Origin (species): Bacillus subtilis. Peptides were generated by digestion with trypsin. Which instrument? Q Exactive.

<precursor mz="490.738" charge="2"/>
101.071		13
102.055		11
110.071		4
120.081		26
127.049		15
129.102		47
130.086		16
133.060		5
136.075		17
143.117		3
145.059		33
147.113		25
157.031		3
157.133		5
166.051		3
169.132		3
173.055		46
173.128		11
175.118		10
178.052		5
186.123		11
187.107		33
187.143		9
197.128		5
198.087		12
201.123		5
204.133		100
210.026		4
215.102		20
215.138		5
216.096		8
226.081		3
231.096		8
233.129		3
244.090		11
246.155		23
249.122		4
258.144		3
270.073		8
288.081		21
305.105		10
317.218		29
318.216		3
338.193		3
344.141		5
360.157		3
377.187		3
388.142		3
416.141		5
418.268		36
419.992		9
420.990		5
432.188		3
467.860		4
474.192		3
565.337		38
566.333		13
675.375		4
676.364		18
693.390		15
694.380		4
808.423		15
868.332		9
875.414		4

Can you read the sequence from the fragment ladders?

The 2+ precursor at m/z 490.738 corresponds to a neutral mass of 979.461 Da.

y ions: C-terminus first, starting mass water plus a proton (19.018):
y1 147.113: +128.095 = K
y2 204.133: +57.020 = G
y3 317.218: +113.085 = L/I
y4 418.268: +101.050 = T
y5 565.337: +147.069 = F
y6 693.390: +128.053 = Q
y7 808.423: +115.033 = D
The whole peptide (MH+) lies 172.05 above the last y ion, matching possibly D + G (order not shown)

Reading from the N-terminal end, the b series starts at a proton (1.007):
b2 173.055: +172.048 = possibly D + G (order not shown)
b3 288.081: +115.026 = D
b4 416.141: +128.060 = Q

That gives [gap 172.048]DQFTLGK; these steps do not settle the rest. Mass does not tell L from I, so L stands for either.

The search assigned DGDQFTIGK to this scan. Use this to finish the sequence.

Gap 172.048 -> DG (172.048)
Peptide mass: 979.461 Da (calculated).

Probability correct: 99%
Annotation: Q immonium at 101.071; F immonium at 120.081; y1-18 at 129.102; y1-17 at 130.086; a2 at 145.059; y1 at 147.113; b2 at 173.055; y2-18 at 186.123; y2-17 at 187.107; int. TI-28 at 187.143; int. TI-18 at 197.128; y4-17^2 at 201.123; y2 at 204.133; int. TI at 215.138; int. FT at 249.122; b3-18 at 270.073; b3 at 288.081; y3 at 317.218; y6-18^2 at 338.193; b4 at 416.141; y4 at 418.268; y5 at 565.337; y6-18 at 675.375; y6-17 at 676.364; y6 at 693.390; y7 at 808.423